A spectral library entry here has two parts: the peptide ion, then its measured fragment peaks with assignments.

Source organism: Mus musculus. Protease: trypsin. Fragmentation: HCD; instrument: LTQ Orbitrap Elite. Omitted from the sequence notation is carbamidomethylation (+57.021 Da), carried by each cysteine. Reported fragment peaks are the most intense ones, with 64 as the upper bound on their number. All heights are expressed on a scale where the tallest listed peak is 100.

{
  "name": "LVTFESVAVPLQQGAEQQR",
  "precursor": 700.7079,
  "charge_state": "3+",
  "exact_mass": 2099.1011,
  "mz": [175.119, 181.551, 183.149, 185.164, 211.143, 213.159, 228.170, 244.165, 257.123, 258.146, 276.171, 298.176, 303.177, 304.164, 314.206, 339.202, 369.151, 369.249, 378.168, 397.244, 408.700, 431.236, 452.287, 463.726, 467.260, 470.240, 472.732, 560.278, 568.790, 569.287, 577.799, 583.317, 584.310, 584.957, 617.293, 627.333, 631.315, 677.350, 688.336, 716.358, 730.379, 734.373, 748.385, 758.403, 776.422, 786.474, 798.386, 799.367, 816.395, 829.444, 847.454, 887.519, 902.438, 903.874, 927.427, 928.505, 935.974, 944.457, 946.517, 1000.599, 1057.538, 1058.562, 1137.564, 1154.588],
  "relInt": [5, 19, 5, 15, 8, 10, 4, 8, 4, 4, 5, 5, 5, 7, 4, 25, 14, 4, 4, 6, 4, 6, 4, 9, 13, 4, 4, 15, 4, 17, 100, 4, 4, 15, 7, 10, 7, 4, 49, 6, 3, 8, 5, 5, 5, 5, 3, 6, 42, 13, 16, 8, 4, 4, 8, 12, 4, 20, 14, 4, 6, 3, 4, 39],
  "ann": ["y1", "", "internal PL-CO", "a2", "internal PL", "b2", "", "", "internal QQ", "internal SVA", "", "", "y2", "", "b3", "internal PLQ", "", "", "internal TFE", "", "y7++", "y3", "", "y8-H2O++", "internal PLQQ", "", "y8++", "y4", "y10-H2O++", "y10-NH3++", "y10++", "", "", "", "", "y11++", "y5", "b6", "y6", "", "", "", "", "b7-H2O", "b7", "", "y7-H2O", "y7-NH3", "y7", "b8-H2O", "b8", "", "", "", "y8-NH3", "b9-H2O", "y17-NH3++", "y8", "b9", "", "y9", "", "y10-NH3", "y10"]
}
Probability: 0.99

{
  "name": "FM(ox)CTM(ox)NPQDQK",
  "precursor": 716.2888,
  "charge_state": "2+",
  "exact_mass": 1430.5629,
  "mz": [136.062, 144.253, 147.113, 181.543, 181.563, 204.203, 214.086, 222.595, 231.112, 275.170, 295.111, 348.070, 390.198, 615.310, 630.305, 643.260, 680.631, 684.289, 707.294, 729.356, 817.271, 876.388, 977.431, 1137.461],
  "relInt": [34, 14, 20, 41, 59, 20, 91, 20, 23, 38, 83, 30, 37, 100, 57, 31, 21, 82, 39, 43, 27, 38, 37, 90],
  "ann": ["", "", "y1", "", "", "", "", "", "b2-CH4SO", "y2", "b2", "", "y3", "y5", "", "", "", "precursor-CH4SO++", "precursor-H2O++", "y6", "b6", "y7", "y8", "y9"]
}
Probability: 0.99